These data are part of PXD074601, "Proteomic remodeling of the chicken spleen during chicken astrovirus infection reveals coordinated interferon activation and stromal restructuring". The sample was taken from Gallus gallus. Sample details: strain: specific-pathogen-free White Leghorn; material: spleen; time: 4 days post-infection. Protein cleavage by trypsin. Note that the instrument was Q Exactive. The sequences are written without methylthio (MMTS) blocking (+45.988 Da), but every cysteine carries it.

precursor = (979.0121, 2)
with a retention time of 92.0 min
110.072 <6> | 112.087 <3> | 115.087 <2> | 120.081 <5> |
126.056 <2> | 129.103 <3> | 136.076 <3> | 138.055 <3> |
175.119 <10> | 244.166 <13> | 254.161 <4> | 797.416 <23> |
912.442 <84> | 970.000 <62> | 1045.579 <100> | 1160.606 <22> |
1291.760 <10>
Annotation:
y1 +R: 175.119
y10: 1045.579
y11 +D: 1160.606
b2 +RP: 254.161
b7: 797.416
b8 +D: 912.442
precursor-18^2+: 970.000
immonium R-17: 112.087
immonium F: 120.081
Candidates, best first:
  RPSELVDDPQFIVGGATR: tentative